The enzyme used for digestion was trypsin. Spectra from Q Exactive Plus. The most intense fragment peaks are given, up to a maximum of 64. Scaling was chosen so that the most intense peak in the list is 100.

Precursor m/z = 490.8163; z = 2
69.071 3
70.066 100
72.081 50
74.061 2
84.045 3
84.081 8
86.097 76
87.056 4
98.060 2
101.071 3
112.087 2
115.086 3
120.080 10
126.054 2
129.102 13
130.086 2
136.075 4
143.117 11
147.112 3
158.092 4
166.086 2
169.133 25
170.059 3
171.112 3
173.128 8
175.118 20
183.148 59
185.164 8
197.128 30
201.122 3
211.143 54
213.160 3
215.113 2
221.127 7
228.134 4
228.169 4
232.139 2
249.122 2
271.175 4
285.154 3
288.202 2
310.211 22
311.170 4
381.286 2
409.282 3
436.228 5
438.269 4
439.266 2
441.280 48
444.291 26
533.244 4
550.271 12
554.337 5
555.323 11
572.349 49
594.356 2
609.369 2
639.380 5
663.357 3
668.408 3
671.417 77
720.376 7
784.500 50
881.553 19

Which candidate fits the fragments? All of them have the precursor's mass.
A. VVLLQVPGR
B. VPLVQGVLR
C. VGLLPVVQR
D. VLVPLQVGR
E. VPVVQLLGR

Answer B: VPLVQGVLR. b and y ions matched to peaks: 4 for A, 12 for B, 3 for C, 7 for D and 6 for E.

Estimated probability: 99%
Peak identities: 70.066 -> imm(P), 72.081 -> imm(V), 84.045 -> imm(Q-NH3), 86.097 -> imm(L/I), 101.071 -> imm(Q), 112.087 -> imm(R-NH3), 158.092 -> y1-NH3, 169.133 -> a2, 175.118 -> y1, 183.148 -> int. PL-CO, 185.164 -> int. LV-CO, 197.128 -> b2, 211.143 -> int. PL, 213.160 -> int. LV, 228.134 -> int. VQ, 271.175 -> y2-NH3, 285.154 -> int. VQG, 288.202 -> y2, 310.211 -> b3, 381.286 -> a4, 409.282 -> b4, 438.269 -> int. PLVQ, 441.280 -> y8(2+), 444.291 -> y4, 555.323 -> y5-NH3, 572.349 -> y5, 594.356 -> b6, 671.417 -> y6, 784.500 -> y7, 881.553 -> y8
Probable co-eluting peptide: SLKPVNIGINGFGR, 3+, precursor 491.28. Ions: 201.122 -> b2, 232.139 -> y2, 436.228 -> y4, 550.271 -> y5, 639.380 -> b6, 663.357 -> y6, 720.376 -> y7